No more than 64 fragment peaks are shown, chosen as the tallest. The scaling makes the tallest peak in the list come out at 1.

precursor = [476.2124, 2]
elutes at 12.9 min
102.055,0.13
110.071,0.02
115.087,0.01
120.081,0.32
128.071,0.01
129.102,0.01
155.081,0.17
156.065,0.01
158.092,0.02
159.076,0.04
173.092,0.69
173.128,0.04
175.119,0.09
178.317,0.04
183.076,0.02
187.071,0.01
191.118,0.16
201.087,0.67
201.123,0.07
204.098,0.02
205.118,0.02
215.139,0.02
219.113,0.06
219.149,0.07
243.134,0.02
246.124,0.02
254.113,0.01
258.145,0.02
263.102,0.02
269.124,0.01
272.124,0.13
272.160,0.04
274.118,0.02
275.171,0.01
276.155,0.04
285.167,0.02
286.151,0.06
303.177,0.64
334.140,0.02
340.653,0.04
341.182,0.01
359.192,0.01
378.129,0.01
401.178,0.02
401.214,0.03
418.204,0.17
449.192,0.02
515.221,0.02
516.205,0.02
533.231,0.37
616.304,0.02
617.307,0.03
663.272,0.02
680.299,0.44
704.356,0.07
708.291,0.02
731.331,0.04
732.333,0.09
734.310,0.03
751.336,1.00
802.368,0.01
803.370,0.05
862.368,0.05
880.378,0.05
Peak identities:
mz,ion
102.055,imm(E)
120.081,imm(F)
158.092,y1-NH3
173.092,a2
175.119,y1
183.076,b2-H2O
191.118,internal AF-CO
201.087,b2
219.113,internal AF
254.113,b3-H2O
263.102,internal FD
272.124,b3
285.167,y2-H2O
286.151,y2-NH3
303.177,y2
334.140,internal AFD
340.653,y5++
378.129,internal FDD
401.178,b4-H2O
418.204,y3
515.221,y4-H2O
516.205,b5-H2O
533.231,y4
663.272,y5-NH3
680.299,y5
734.310,y6-NH3
751.336,y6
862.368,y7-H2O
880.378,y7
Possible identities:
1. AEAFDDQR, probability 99%
Molecular formula: C39H58N12O16
Monoisotopic mass: 950.4094 Da
Share of listed intensity explained: 82%
Bonds covered: 7 of 7
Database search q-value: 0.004

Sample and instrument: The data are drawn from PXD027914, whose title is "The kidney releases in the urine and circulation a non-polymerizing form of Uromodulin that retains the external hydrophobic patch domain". Sample conditions: organism: Homo sapiens; method: Orbitrap Fusion Lumos, trypsin digest, EThcD. The proteins had been digested by trypsin. The data were collected using HCD fragmentation.